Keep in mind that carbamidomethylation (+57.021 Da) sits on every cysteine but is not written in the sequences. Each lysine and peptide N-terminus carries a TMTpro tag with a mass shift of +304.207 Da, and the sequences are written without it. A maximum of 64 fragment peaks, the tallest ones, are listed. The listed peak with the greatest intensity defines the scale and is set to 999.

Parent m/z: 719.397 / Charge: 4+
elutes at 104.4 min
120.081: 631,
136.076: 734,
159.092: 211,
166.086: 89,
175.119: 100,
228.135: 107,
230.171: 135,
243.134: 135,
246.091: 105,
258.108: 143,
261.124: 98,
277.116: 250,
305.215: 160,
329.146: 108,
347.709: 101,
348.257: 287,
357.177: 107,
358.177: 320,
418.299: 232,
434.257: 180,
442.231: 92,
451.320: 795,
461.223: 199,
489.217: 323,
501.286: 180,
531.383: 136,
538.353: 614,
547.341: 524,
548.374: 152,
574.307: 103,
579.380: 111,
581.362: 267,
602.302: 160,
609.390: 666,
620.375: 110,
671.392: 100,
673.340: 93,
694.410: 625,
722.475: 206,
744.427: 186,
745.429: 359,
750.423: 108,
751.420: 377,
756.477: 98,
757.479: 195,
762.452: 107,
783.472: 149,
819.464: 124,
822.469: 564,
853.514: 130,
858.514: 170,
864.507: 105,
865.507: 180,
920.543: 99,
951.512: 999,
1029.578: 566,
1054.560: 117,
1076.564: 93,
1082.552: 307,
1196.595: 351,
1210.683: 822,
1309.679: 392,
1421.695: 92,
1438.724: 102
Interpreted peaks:
  120.081 Imm-F
  136.076 Imm-Y
  228.135 internal NI
  243.134 internal IE
  246.091 internal MN
  258.108 internal QE
  261.124 internal PY
  305.215 tag ion
  357.177 internal NIE
  358.177 internal PPY
  434.257 b1
  451.320 y1
  489.217 internal PPYM
  538.353 y2
  547.341 b2
  602.302 internal PPYMI
  609.390 y3
  673.340 internal PPYMIA
  694.410 b3
  722.475 y4
  822.469 b4
  853.514 y5
  951.512 b5
  1054.560 a6
  1082.552 b6
  1196.595 b7
  1210.683 y8
  1309.679 b8
  1421.695 b9-17
  1438.724 b9
Proposed peptides:
* ELFQEMNIELIPPYMIASK (near certain, 99%)
PTMs: only the fixed ones | Calculated monoisotopic mass: 2873.5568 Da | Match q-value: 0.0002

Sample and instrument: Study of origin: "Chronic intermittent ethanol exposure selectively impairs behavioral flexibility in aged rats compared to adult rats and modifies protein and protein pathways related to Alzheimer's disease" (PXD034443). Source organism: Rattus norvegicus. Recorded for this sample: material: hippocampus; time: young adult (8 weeks old at start); tmt mix: ethanol gavage and water gavage rats; fraction: 10. Proteins were subjected to digestion with trypsin. Instrument: Q Exactive HF.